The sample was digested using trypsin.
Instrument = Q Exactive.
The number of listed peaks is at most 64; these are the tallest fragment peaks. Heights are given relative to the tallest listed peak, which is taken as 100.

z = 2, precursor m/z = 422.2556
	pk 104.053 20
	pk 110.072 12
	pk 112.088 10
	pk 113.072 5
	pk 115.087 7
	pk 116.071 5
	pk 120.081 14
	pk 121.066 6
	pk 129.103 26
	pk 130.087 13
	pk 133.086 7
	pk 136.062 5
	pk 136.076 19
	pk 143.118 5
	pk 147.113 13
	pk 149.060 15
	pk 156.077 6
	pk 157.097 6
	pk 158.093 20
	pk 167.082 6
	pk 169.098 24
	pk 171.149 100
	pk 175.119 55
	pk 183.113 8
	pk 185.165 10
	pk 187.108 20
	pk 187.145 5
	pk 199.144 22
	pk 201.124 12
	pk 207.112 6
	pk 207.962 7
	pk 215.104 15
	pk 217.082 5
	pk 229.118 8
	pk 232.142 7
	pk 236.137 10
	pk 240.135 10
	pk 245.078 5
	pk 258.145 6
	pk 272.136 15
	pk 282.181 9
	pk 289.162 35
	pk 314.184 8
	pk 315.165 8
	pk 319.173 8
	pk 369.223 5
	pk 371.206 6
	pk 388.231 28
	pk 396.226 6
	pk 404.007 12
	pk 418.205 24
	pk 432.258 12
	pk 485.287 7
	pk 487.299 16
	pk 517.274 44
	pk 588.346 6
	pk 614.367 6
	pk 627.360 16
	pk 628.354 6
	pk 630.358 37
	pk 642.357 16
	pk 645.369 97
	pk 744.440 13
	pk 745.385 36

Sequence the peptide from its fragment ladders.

The precursor sits at m/z 422.2556 with charge 2+, so the neutral mass is 842.497 Da.

y series, C-terminal residue first, counted from water plus a proton (19.018):
y1 175.119: +156.101 = R
y2 232.142: +57.023 = G
y? 388.231: +156.089 = a gap (could be R, or G + V, in either order)
y? 487.299: +99.068 = V
y? 588.346: +101.047 = T
y? 645.369: +57.023 = G
y? 744.440: +99.071 = V
Subtract the last y ion from the whole peptide (MH+): 99.06 = V

Together the steps give VVGTV[156.089]GR, with each open stretch written as its mass.

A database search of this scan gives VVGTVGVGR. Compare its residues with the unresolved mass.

156.089: GV, 156.090 by calculation
Its calculated mass is 842.497 Da, and the precursor gives 842.497.

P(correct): 99%
Peak assignments:
175.119	y1
232.142	y2
388.231	y4
487.299	y5
588.346	y6
645.369	y7
744.440	y8
199.144	b2
158.093	y1-NH3
314.184	y3-NH3
371.206	y4-NH3
627.360	y7-H2O
171.149	a2
240.135	internal VGT-H2O
258.145	internal VGT
315.165	internal GTVG
112.088	imm. R-NH3